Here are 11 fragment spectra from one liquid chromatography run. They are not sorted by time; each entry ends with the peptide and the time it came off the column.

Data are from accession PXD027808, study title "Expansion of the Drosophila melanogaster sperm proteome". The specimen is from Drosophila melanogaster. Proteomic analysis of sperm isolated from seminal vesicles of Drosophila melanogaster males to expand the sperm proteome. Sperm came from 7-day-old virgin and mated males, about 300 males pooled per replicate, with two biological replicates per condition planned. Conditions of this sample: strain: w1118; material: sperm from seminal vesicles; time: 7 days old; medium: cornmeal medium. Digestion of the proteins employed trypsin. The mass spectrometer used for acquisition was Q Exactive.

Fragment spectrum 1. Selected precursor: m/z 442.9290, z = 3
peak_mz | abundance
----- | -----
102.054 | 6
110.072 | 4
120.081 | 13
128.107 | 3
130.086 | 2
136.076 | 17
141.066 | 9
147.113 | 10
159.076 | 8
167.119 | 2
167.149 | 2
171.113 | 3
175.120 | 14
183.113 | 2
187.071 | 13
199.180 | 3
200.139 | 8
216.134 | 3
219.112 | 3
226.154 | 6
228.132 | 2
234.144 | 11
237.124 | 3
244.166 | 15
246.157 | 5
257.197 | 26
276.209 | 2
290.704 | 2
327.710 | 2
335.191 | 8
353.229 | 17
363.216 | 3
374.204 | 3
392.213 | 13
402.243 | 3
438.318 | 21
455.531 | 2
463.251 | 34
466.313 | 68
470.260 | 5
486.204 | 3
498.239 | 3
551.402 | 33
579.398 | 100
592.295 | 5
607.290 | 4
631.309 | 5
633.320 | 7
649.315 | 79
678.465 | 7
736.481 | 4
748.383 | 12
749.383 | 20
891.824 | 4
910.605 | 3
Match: RPVLLVGEAGTSK
Estimated confidence: high
Other candidates: n/a
Annotated peaks:
mz,ion
102.054,Imm-E
130.086,y_1-NH3+
141.066,internal GT-H2O
147.113,y_1+
159.076,internal GT
187.071,internal GE
216.134,y_2-H2O+
234.144,y_2+
335.191,y_3+
353.229,b_3+
374.204,y_4-H2O+
392.213,y_4+
438.318,a_4+
463.251,y_5+
466.313,b_4+
551.402,a_5+
579.398,b_5+
592.295,y_6+
631.309,y_7-H2O+
649.315,y_7+
678.465,b_6+
748.383,y_8+
Recorded at 50.7 min

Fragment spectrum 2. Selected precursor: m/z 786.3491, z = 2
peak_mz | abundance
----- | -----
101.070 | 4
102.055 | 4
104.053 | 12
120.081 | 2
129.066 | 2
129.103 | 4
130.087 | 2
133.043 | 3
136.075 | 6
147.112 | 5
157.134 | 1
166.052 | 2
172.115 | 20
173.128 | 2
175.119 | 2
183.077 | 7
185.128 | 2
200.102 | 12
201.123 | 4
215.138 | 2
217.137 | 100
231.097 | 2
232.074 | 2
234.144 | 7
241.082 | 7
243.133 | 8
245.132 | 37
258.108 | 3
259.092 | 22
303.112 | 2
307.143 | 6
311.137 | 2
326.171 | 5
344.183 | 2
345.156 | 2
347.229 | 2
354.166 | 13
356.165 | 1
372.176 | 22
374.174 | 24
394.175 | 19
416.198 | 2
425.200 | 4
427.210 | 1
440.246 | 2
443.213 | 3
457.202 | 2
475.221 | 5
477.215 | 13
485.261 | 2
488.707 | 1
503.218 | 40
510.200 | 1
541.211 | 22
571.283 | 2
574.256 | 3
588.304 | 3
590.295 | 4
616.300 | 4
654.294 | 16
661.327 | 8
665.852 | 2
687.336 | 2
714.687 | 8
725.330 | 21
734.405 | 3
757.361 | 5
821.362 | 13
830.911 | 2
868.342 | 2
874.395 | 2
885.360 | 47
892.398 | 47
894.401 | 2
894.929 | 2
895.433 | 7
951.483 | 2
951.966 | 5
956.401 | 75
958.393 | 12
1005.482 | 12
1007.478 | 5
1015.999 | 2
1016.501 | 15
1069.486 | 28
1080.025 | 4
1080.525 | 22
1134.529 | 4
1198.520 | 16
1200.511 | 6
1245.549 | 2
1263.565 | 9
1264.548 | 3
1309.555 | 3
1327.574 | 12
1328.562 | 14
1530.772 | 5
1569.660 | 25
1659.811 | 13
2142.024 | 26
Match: MIEEIAC[Carbamidomethyl]AIM[Oxidation]SC[Carbamidomethyl]K
Estimated confidence: high
Other candidates: n/a
Annotated peaks:
mz,ion
102.055,Imm-E
104.053,Imm-M
129.103,y_1-H2O+
130.087,y_1-NH3+
133.043,Imm-C(cam)
147.112,y_1+
157.134,internal IA-CO
185.128,internal IA
215.138,internal IE-CO
217.137,a_2+
231.097,internal EE-CO
232.074,internal AC[Carbamidomethyl]
241.082,internal EE-H2O
243.133,internal IE
245.132,b_2+
259.092,internal EE
303.112,internal AC[Carbamidomethyl]A
307.143,y_2+
345.156,internal IAC[Carbamidomethyl]
354.166,y_6-H2O++
356.165,b_3-H2O+
372.176,internal IEE
374.174,b_3+
394.175,y_3+
416.198,internal IAC[Carbamidomethyl]A
443.213,internal EEIA
475.221,a_4+
477.215,y_4-CH4SO+
485.261,internal IEEI
503.218,b_4+
541.211,y_4+
588.304,a_5+
590.295,y_5-CH4SO+
616.300,b_5+
654.294,y_5+
687.336,b_6+
725.330,y_6+
821.362,y_7-CH4SO+
868.342,y_7-NH3+
885.360,y_7+
892.398,y_8-CH4SO+
956.401,y_8+
1005.482,y_9-CH4SO+
1069.486,y_9+
1134.529,y_10-CH4SO+
1198.520,y_10+
1263.565,y_11-CH4SO+
1309.555,y_11-H2O+
1327.574,y_11+
Recorded at 67.9 min

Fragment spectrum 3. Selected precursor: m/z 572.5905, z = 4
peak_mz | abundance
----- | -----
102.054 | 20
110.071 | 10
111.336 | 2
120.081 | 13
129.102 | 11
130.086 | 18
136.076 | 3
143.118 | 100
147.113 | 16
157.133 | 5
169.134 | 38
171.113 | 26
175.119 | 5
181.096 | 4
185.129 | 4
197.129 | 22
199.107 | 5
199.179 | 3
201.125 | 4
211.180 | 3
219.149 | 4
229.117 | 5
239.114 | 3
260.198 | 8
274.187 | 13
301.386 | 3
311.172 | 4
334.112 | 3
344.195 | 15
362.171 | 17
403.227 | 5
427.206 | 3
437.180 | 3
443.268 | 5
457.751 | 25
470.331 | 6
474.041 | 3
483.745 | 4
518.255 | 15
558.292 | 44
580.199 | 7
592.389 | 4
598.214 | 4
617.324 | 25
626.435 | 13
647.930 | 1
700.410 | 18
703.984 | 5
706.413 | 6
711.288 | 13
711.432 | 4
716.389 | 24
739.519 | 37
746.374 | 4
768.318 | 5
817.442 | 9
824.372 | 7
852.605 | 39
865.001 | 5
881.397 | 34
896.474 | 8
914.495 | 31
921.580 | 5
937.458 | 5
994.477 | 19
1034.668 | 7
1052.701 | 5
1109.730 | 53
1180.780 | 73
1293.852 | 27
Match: GLEDTHDLLLAGSLLLRPIIK
Estimated confidence: high
Other candidates: n/a
Annotated peaks:
mz,ion
102.054,Imm-E
110.071,Imm-H
129.102,y_1-H2O+
130.086,y_1-NH3+
143.118,a_2+
147.113,y_1+
157.133,internal LA-CO
171.113,b_2+
185.129,internal LA
201.125,internal SL
229.117,internal DL
239.114,internal TH
260.198,y_2+
470.331,y_4+
626.435,y_5+
703.984,y_13++
706.413,y_19+++
739.519,y_6+
768.318,b_7+
852.605,y_7+
881.397,b_8+
994.477,b_9+
1052.701,y_9+
1109.730,y_10+
1180.780,y_11+
1293.852,y_12+
Recorded at 93.1 min

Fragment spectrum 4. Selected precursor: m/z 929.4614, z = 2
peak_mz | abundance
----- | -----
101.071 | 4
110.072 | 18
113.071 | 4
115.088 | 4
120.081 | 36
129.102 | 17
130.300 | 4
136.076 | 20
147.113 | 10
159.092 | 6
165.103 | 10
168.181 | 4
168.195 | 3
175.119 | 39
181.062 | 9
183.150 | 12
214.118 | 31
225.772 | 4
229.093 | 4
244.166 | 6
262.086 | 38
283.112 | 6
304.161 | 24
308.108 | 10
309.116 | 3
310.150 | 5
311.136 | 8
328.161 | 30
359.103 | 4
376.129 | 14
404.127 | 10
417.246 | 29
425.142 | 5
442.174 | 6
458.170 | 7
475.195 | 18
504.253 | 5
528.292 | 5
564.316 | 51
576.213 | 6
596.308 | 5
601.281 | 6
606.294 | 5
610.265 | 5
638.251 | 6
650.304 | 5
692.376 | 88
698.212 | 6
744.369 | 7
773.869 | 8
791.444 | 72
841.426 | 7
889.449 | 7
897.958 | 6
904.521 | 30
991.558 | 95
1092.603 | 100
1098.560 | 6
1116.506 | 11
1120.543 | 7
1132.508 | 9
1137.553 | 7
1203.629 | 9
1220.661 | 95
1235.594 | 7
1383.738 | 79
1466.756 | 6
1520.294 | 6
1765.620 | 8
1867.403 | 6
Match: VNNM[Oxidation]YQTSLVQFLER
Estimated confidence: high
Other candidates: n/a
Annotated peaks:
mz,ion
101.071,Imm-Q
120.081,Imm-F
136.076,Imm-Y
175.119,y_1+
214.118,b_2+
229.093,internal NN
262.086,internal NM[Oxidation]
304.161,y_2+
310.150,b_3-H2O+
311.136,b_3-NH3+
328.161,b_3+
376.129,internal NNM[Oxidation]
417.246,y_3+
458.170,b_4-NH3+
475.195,b_4+
564.316,y_4+
610.265,a_5+
638.251,b_5+
692.376,y_5+
791.444,y_6+
904.521,y_7+
991.558,y_8+
1092.603,y_9+
1203.629,y_10-NH3+
1220.661,y_10+
1383.738,y_11+
1466.756,y_12-CH4SO+
Recorded at 79.8 min

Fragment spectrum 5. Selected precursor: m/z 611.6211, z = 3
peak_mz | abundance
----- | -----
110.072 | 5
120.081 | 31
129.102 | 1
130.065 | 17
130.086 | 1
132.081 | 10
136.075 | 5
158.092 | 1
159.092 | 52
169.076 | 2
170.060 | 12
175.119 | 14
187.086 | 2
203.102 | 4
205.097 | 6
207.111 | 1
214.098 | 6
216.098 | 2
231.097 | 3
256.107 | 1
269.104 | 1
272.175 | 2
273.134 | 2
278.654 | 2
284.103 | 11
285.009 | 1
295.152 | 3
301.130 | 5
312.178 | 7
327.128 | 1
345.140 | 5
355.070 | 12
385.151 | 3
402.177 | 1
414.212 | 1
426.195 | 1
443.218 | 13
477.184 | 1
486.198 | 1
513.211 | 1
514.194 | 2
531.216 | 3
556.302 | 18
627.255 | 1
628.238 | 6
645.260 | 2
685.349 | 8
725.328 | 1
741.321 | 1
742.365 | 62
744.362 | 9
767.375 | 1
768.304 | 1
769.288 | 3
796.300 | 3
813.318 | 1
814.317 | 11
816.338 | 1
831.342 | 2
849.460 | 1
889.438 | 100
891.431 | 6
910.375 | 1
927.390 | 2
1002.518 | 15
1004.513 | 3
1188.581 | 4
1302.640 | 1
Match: WNTENWLFGEIMHR
Estimated confidence: high
Other candidates: n/a
Annotated peaks:
mz,ion
110.072,Imm-H
120.081,Imm-F
158.092,y_1-NH3+
159.092,Imm-W
175.119,y_1+
203.102,internal TE-CO
205.097,internal FG
216.098,internal NT
231.097,internal TE
269.104,internal MH
273.134,a_2+
278.654,y_4++
284.103,b_2-NH3+
295.152,y_2-NH3+
301.130,b_2+
312.178,y_2+
327.128,internal NTE-H2O
345.140,internal NTE
385.151,b_3-NH3+
402.177,b_3+
414.212,internal NWL
426.195,y_3-NH3+
443.218,y_3+
513.211,b_4-H2O+
514.194,b_4-NH3+
531.216,b_4+
556.302,y_4+
627.255,b_5-H2O+
628.238,b_5-NH3+
645.260,b_5+
685.349,y_5+
742.365,y_6+
814.317,b_6-NH3+
831.342,b_6+
889.438,y_7+
1002.518,y_8+
1302.640,y_10+
Recorded at 87.0 min

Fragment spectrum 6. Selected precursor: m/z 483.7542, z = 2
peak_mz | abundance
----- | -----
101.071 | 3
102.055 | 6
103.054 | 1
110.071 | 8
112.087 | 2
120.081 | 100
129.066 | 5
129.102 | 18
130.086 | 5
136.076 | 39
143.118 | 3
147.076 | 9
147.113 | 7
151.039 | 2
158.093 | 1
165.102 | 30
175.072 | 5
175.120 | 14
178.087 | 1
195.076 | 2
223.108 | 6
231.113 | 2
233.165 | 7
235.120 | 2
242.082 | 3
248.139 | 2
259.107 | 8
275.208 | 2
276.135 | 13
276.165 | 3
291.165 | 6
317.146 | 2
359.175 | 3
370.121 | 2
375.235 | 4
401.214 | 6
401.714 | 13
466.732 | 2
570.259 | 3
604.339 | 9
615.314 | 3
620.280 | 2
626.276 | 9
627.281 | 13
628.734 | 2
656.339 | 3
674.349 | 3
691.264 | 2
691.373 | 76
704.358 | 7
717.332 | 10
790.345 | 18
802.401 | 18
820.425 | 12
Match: FQSTQVTR
Estimated confidence: high
Other candidates: n/a
Annotated peaks:
mz,ion
101.071,Imm-Q
112.087,Imm-R-NH3
120.081,Imm-F
158.093,y_1-NH3+
175.120,y_1+
248.139,a_2+
259.107,b_2-NH3+
276.135,b_2+
276.165,y_2+
317.146,internal QST
375.235,y_3+
401.214,y_7-H2O++
604.339,y_5+
674.349,y_6-NH3+
691.373,y_6+
802.401,y_7-NH3+
Recorded at 29.4 min

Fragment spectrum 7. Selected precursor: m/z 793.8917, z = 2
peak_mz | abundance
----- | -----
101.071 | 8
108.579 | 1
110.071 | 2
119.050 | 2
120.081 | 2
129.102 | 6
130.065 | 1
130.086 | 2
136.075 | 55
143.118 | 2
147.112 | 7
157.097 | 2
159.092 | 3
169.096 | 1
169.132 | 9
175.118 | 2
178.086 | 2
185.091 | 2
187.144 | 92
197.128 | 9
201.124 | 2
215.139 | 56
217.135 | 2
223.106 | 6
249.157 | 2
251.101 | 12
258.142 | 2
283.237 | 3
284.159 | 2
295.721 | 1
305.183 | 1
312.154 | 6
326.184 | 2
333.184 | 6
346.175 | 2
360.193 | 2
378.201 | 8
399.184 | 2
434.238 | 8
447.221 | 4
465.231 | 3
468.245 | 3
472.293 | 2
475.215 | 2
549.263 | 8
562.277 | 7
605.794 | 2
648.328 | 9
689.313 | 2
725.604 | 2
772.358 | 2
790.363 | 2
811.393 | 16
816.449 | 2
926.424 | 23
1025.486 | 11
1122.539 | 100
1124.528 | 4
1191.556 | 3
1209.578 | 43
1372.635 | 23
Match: TLYSPVDYVDTWK
Estimated confidence: high
Other candidates: n/a
Annotated peaks:
mz,ion
129.102,y_1-H2O+
130.086,y_1-NH3+
136.075,Imm-Y
147.112,y_1+
157.097,internal SP-CO
159.092,Imm-W
185.091,internal SP
187.144,a_2+
197.128,b_2-H2O+
215.139,b_2+
223.106,internal YS-CO
251.101,internal YS
284.159,internal SPV
312.154,internal PVD
360.193,b_3-H2O+
378.201,b_3+
399.184,internal SPVD
434.238,y_3+
447.221,b_4-H2O+
465.231,b_4+
475.215,internal PVDY
549.263,y_4+
562.277,b_5+
648.328,y_5+
689.313,internal PVDYVD
811.393,y_6+
926.424,y_7+
1025.486,y_8+
1122.539,y_9+
1191.556,y_10-H2O+
1209.578,y_10+
1372.635,y_11+
Recorded at 77.6 min

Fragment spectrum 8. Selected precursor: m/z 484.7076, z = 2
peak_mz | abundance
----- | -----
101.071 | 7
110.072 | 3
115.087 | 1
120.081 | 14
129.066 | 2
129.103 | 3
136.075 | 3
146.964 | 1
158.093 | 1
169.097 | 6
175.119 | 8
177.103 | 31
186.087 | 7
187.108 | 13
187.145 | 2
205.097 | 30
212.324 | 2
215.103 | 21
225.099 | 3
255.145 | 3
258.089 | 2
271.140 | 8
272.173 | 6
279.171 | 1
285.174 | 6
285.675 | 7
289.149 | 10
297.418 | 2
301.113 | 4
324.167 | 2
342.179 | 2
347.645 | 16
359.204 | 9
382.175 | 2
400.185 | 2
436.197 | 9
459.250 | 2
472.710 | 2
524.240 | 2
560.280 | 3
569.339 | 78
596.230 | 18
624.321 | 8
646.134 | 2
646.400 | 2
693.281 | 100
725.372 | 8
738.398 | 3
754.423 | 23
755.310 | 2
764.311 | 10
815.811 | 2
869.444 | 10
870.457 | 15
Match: GFAPC[Carbamidomethyl]TC[Carbamidomethyl]R
Estimated confidence: high
Other candidates: n/a
Annotated peaks:
mz,ion
120.081,Imm-F
158.093,y_1-NH3+
169.097,internal AP
175.119,y_1+
177.103,a_2+
205.097,b_2+
258.089,internal PC[Carbamidomethyl]
436.197,y_3+
596.230,y_4+
693.281,y_5+
764.311,y_6+
Likely also present: VDGQPLSPR (2+, m/z 484.76): b_2+ 215.103, y_2+ 272.173, y_3+ 359.204, b_4+ 400.185, y_5+ 569.339, y_7+ 754.423, y_8+ 869.444
Recorded at 35.7 min

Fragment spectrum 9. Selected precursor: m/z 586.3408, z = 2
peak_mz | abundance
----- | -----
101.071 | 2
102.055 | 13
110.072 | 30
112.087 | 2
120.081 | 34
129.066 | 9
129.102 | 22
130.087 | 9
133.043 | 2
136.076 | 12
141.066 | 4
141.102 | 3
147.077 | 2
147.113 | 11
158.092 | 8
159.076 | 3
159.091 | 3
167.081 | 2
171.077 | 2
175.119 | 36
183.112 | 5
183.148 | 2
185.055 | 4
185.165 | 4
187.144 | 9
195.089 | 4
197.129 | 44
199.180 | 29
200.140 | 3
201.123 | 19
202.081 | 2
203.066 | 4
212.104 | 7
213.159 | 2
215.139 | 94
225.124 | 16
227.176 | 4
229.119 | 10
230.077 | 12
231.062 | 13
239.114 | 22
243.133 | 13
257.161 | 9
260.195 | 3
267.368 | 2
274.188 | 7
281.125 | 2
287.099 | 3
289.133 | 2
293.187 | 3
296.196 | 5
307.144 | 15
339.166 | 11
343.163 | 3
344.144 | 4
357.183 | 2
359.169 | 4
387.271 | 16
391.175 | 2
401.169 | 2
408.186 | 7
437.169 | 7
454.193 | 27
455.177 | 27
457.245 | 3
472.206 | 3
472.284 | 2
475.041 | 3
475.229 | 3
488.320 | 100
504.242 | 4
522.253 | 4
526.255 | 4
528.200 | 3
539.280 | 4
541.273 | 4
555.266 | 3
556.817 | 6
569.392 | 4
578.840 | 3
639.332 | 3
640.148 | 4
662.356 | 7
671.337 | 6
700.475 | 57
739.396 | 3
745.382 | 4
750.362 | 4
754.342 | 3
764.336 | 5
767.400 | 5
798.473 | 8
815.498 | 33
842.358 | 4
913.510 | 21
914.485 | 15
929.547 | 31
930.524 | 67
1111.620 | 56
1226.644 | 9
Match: ELNDIVTLVR
Estimated confidence: fairly high
Other candidates: n/a
Annotated peaks:
mz,ion
102.055,a_1+
112.087,Imm-R-NH3
158.092,y_1-NH3+
175.119,y_1+
183.112,internal VT-H2O
185.165,internal IV-CO
201.123,internal VT
202.081,internal ND-CO
213.159,internal IV
215.139,a_2+
225.124,b_2-H2O+
229.119,internal DI
230.077,internal ND
243.133,b_2+
257.161,y_2-NH3+
274.188,y_2+
339.166,b_3-H2O+
343.163,internal LND
357.183,b_3+
387.271,y_3+
454.193,b_4-H2O+
455.177,b_4-NH3+
472.206,b_4+
488.320,y_4+
700.475,y_6+
767.400,b_7-H2O+
798.473,y_7-NH3+
815.498,y_7+
929.547,y_8+
Recorded at 70.2 min

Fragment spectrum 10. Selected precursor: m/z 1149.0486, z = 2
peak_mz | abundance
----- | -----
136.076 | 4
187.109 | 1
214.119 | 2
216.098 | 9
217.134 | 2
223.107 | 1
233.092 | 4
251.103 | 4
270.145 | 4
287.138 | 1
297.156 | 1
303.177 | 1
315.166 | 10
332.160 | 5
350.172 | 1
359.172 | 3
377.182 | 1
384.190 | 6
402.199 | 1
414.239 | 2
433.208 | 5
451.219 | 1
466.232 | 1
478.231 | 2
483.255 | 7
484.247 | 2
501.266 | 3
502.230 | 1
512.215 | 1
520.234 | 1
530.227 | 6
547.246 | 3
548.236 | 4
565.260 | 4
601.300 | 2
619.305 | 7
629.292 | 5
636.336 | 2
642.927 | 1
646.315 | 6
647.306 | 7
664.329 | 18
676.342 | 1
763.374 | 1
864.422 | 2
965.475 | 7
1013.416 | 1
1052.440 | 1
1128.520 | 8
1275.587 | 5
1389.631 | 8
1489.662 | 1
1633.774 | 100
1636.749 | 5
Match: YSVTNVPFNFYTTSEMLQR
Estimated confidence: high
Other candidates: n/a
Annotated peaks:
mz,ion
136.076,Imm-Y
187.109,internal SV
214.119,internal NV
216.098,internal TN
223.107,a_2+
233.092,b_2-H2O+
251.103,b_2+
297.156,internal VTN-H2O
303.177,y_2+
315.166,internal VTN
332.160,b_3-H2O+
350.172,b_3+
359.172,internal PFN
402.199,internal SVTN
433.208,b_4-H2O+
451.219,b_4+
502.230,internal EMLQ
547.246,b_5-H2O+
548.236,b_5-NH3+
565.260,b_5+
629.292,y_10-H2O++
636.336,a_6+
646.315,b_6-H2O+
647.306,b_6-NH3+
664.329,b_6+
676.342,y_5+
763.374,y_6+
864.422,y_7+
965.475,y_8+
1128.520,y_9+
1275.587,y_10+
1389.631,y_11+
1633.774,y_13+
Recorded at 85.3 min

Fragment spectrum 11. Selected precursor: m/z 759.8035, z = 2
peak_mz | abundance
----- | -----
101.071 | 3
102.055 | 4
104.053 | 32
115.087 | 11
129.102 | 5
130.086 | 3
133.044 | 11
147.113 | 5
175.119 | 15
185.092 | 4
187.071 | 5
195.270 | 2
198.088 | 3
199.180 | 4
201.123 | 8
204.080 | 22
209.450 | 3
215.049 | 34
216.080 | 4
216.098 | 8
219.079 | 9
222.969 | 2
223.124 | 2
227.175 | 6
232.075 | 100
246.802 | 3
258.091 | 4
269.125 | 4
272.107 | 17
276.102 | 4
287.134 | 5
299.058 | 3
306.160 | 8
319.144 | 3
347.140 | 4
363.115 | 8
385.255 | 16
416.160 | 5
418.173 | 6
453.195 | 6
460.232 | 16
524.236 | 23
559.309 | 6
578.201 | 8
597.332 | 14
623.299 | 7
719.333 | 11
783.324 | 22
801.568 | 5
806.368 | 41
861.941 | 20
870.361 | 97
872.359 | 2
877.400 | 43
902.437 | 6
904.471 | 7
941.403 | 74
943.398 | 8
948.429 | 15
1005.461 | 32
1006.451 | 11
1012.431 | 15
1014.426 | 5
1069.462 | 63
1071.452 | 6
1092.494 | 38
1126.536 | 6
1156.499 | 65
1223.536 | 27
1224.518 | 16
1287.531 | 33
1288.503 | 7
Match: AC[Carbamidomethyl]MSGAASC[Carbamidomethyl]VAM[Oxidation]MR
Estimated confidence: fairly high
Other candidates: AC[Carbamidomethyl]MSGAASC[Carbamidomethyl]VAMM[Oxidation]R (very low)
The peaks do not settle the modification site.
Annotated peaks for the leading candidate:
mz,ion
104.053,Imm-M
133.044,Imm-C(cam)
175.119,y_1+
198.088,internal SGA-H2O
204.080,a_2+
216.098,internal SGA
219.079,internal MS
232.075,b_2+
258.091,internal MSG-H2O
276.102,internal MSG
287.134,internal SGAA
306.160,y_2+
347.140,internal SC[Carbamidomethyl]V
363.115,b_3+
418.173,internal ASC[Carbamidomethyl]V
453.195,y_3+
460.232,y_4-CH4SO+
524.236,y_4+
578.201,b_6+
623.299,y_5+
719.333,y_6-CH4SO+
783.324,y_6+
806.368,y_7-CH4SO+
870.361,y_7+
877.400,y_8-CH4SO+
941.403,y_8+
1005.461,y_10-CH4SO+
1012.431,y_9+
1069.462,y_10+
1092.494,y_11-CH4SO+
1156.499,y_11+
1223.536,y_12-CH4SO+
1287.531,y_12+
Recorded at 49.9 min